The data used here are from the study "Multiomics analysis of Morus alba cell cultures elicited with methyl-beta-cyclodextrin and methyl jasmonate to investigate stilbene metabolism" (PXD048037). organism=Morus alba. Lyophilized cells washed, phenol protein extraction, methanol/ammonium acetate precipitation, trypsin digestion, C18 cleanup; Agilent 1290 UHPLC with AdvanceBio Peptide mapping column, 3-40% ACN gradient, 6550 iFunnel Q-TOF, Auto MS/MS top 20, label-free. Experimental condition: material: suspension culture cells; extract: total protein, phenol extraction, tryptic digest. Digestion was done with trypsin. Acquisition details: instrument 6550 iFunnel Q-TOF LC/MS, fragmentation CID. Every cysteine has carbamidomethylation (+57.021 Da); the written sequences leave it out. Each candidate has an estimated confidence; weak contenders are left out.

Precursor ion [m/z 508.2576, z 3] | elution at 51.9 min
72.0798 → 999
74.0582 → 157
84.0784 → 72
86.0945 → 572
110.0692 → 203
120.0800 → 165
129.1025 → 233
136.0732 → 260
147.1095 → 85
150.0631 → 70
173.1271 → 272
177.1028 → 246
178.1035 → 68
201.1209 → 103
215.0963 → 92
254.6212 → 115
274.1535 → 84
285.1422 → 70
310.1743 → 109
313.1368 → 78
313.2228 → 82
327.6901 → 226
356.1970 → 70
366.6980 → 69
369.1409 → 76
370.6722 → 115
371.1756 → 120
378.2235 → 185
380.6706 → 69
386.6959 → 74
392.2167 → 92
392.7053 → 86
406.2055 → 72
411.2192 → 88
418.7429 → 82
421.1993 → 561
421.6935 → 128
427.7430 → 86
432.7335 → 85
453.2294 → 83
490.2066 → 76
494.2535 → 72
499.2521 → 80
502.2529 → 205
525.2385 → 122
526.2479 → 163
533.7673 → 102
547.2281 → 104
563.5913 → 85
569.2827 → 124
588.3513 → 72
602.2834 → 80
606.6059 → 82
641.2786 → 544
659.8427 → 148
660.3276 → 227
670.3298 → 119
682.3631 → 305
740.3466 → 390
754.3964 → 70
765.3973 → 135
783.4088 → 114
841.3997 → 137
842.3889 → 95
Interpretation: GFGHIGITVDDTYK - near certain, 99%
Modified residues: none
Elemental formula: C69H103N17O22
Calculated mass: 1521.7464 Da
Precursor mass error: +3.0 ppm
Matched intensity: 68%
Cleavages seen: 9 of 13
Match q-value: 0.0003
Measured neutral mass: 1521.751 Da
Peak labels: 147.1095 (y(1)+), 74.0582 (y(1)++), 310.1743 (y(2)+), 411.2192 (y(3)+), 526.2479 (y(4)+), 641.2786 (y(5)+), 740.3466 (y(6)+), 370.6722 (y(6)++), 841.3997 (y(7)+), 421.1993 (y(7)++), 659.8427 (y(12)++), 569.2827 (b(6)+), 285.1422 (b(6)++), 682.3631 (b(7)+), 783.4088 (b(8)+), 392.2167 (b(8)++), 499.2521 (b(10)++), 129.1025 (y(1)-H2O+), 254.6212 (y(4)-H2O++), 494.2535 (b(5)-H2O+), 765.3973 (b(8)-H2O+), 432.7335 (b(9)-H2O++), 177.1028 (a(2)+), 502.2529 (parent-H2O+++), 173.1271 (TV-CO internal), 201.1209 (TV internal), 72.0798 (imm(V)), 86.0945 (imm(L/I)), 110.0692 (imm(H)), 120.0800 (imm(F)), 136.0732 (imm(Y))